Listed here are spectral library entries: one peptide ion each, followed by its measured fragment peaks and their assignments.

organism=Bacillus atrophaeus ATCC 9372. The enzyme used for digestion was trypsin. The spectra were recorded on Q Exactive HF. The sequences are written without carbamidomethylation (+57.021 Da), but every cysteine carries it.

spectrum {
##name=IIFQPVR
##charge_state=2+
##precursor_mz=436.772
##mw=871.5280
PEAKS
moz:70.066, height:5, assignment:imm P
moz:72.081, height:14, assignment:imm V
moz:74.060, height:2
moz:82.861, height:3
moz:83.694, height:2
moz:84.045, height:3, assignment:imm Q-NH3
moz:84.081, height:9
moz:86.097, height:100, assignment:imm L/I
moz:98.984, height:8
moz:106.087, height:7
moz:110.071, height:4
moz:120.081, height:15, assignment:imm F
moz:121.424, height:2
moz:129.102, height:12
moz:132.081, height:2
moz:136.076, height:3
moz:141.102, height:11
moz:147.097, height:3
moz:147.112, height:2
moz:150.953, height:2
moz:159.091, height:3
moz:165.101, height:4
moz:175.119, height:13, assignment:y1
moz:199.180, height:48, assignment:a2
moz:200.974, height:2
moz:227.175, height:13, assignment:b2
moz:236.968, height:3
moz:272.175, height:4
moz:276.133, height:6, assignment:int. FQ
moz:300.171, height:4
moz:303.468, height:3
moz:326.250, height:2
moz:354.211, height:6, assignment:y3-NH3
moz:371.238, height:20, assignment:y3
moz:372.171, height:3
moz:499.294, height:5, assignment:y4
moz:504.275, height:4
moz:575.312, height:18
moz:646.365, height:38, assignment:y5
moz:759.447, height:2, assignment:y6
}
Certainty: very high

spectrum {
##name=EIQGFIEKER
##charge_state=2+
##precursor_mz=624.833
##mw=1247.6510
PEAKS
moz:101.071, height:62, assignment:imm Q
moz:115.087, height:8
moz:129.066, height:8
moz:129.102, height:14
moz:143.081, height:10
moz:175.119, height:27, assignment:y1
moz:197.128, height:28
moz:215.139, height:74, assignment:a2
moz:225.122, height:16, assignment:b2-H2O
moz:243.134, height:10, assignment:b2
moz:271.139, height:9
moz:353.183, height:19, assignment:b3-H2O
moz:392.155, height:9
moz:410.210, height:15
moz:432.253, height:22, assignment:y3
moz:439.739, height:15, assignment:y7++
moz:447.219, height:17
moz:494.765, height:33, assignment:y8-H2O++
moz:495.257, height:52, assignment:y8-NH3++
moz:503.769, height:28, assignment:y8++
moz:536.755, height:7
moz:545.761, height:13
moz:552.785, height:8
moz:554.255, height:12
moz:560.311, height:7, assignment:y9++
moz:561.299, height:35, assignment:y4
moz:607.313, height:9
moz:608.299, height:8
moz:615.824, height:43, assignment:prec-H2O++
moz:616.820, height:11
moz:666.838, height:11
moz:674.382, height:40, assignment:y5
moz:683.298, height:11
moz:821.455, height:18, assignment:y6
moz:878.470, height:100, assignment:y7
moz:893.435, height:77
moz:980.463, height:44
moz:989.510, height:16, assignment:y8-NH3
moz:990.497, height:9
moz:1006.529, height:43, assignment:y8
}
Certainty: very high

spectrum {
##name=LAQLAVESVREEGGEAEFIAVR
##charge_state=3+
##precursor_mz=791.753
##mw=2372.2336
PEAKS
moz:175.119, height:10, assignment:y1
moz:185.128, height:21, assignment:b2
moz:196.144, height:4
moz:200.102, height:10, assignment:int. AQ
moz:214.154, height:6, assignment:int. QL-CO
moz:242.150, height:5, assignment:int. QL
moz:313.185, height:39, assignment:b3
moz:345.223, height:4, assignment:y3
moz:369.245, height:6
moz:384.223, height:6, assignment:int. AQLA
moz:426.268, height:7, assignment:b4
moz:458.309, height:5, assignment:y4
moz:497.308, height:7, assignment:b5
moz:499.296, height:6
moz:556.318, height:14
moz:605.374, height:9, assignment:y5
moz:630.355, height:6
moz:669.401, height:11
moz:724.370, height:13
moz:731.866, height:5, assignment:y13++
moz:734.410, height:6, assignment:y6
moz:781.390, height:5, assignment:y14++
moz:805.448, height:9, assignment:y7
moz:824.924, height:22, assignment:y15++
moz:825.412, height:20
moz:880.435, height:8, assignment:y16-H2O++
moz:889.439, height:34, assignment:y16++
moz:889.942, height:46, assignment:y16++ isotope
moz:890.917, height:5
moz:938.974, height:71, assignment:y17++
moz:974.281, height:6
moz:974.492, height:100, assignment:y18++
moz:1031.031, height:55, assignment:y19++
moz:1048.540, height:10, assignment:y10
moz:1086.547, height:13, assignment:y20-NH3++
moz:1095.060, height:17, assignment:y20++
moz:1096.541, height:8
moz:1130.583, height:8, assignment:y21++
moz:1131.067, height:8
moz:1178.571, height:4
}
Certainty: very high

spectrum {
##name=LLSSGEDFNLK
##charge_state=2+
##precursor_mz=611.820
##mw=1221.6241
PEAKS
moz:86.097, height:100, assignment:imm L/I
moz:101.071, height:5
moz:102.055, height:8, assignment:imm E
moz:110.071, height:10
moz:120.081, height:5, assignment:imm F
moz:129.102, height:18, assignment:y1-H2O
moz:130.065, height:5
moz:130.086, height:5, assignment:y1-NH3
moz:136.076, height:13
moz:147.113, height:7, assignment:y1
moz:149.045, height:5
moz:167.055, height:7
moz:173.128, height:5, assignment:int. LS-CO
moz:178.052, height:6
moz:199.180, height:81, assignment:a2
moz:201.124, height:6, assignment:int. LS
moz:221.084, height:7
moz:227.175, height:31, assignment:b2
moz:239.094, height:21
moz:260.196, height:5, assignment:y2
moz:285.009, height:12
moz:299.062, height:17
moz:300.061, height:8
moz:301.059, height:7
moz:314.206, height:4, assignment:b3
moz:355.069, height:55
moz:356.070, height:64
moz:357.067, height:36
moz:416.041, height:5
moz:419.993, height:5
moz:521.305, height:10, assignment:y4
moz:603.791, height:6
moz:636.333, height:5, assignment:y5
moz:694.375, height:5
moz:765.353, height:5
moz:822.394, height:17, assignment:y7
moz:909.428, height:18, assignment:y8
moz:967.505, height:4
moz:996.462, height:71, assignment:y9
moz:1109.536, height:4, assignment:y10
}
Certainty: very high

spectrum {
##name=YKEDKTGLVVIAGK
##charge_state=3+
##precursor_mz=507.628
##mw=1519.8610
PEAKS
moz:120.081, height:8
moz:129.102, height:100, assignment:y1-H2O
moz:130.086, height:14, assignment:y1-NH3
moz:136.075, height:63, assignment:imm Y
moz:143.117, height:4
moz:147.112, height:17, assignment:y1
moz:175.118, height:4
moz:185.164, height:6
moz:186.123, height:6, assignment:y2-H2O
moz:189.086, height:12
moz:204.134, height:18, assignment:y2
moz:217.081, height:9
moz:246.180, height:4
moz:247.143, height:4
moz:275.139, height:5, assignment:b2-NH3
moz:275.170, height:23, assignment:y3
moz:292.165, height:7, assignment:b2
moz:388.253, height:18, assignment:y4
moz:442.705, height:5
moz:447.597, height:5
moz:453.274, height:6, assignment:y13+++
moz:454.245, height:4
moz:484.742, height:5
moz:487.322, height:20, assignment:y5
moz:493.322, height:6, assignment:y10++
moz:497.746, height:7
moz:503.779, height:9
moz:517.778, height:6, assignment:b9++
moz:567.814, height:5
moz:582.326, height:4
moz:586.393, height:16, assignment:y6
moz:603.946, height:6
moz:606.354, height:13, assignment:y12-H2O++
moz:615.355, height:11, assignment:y12++
moz:644.303, height:6
moz:679.401, height:9, assignment:y13++
moz:756.490, height:9, assignment:y8
moz:796.462, height:17
moz:857.538, height:7, assignment:y9
moz:1034.546, height:5, assignment:b9
}
Certainty: very high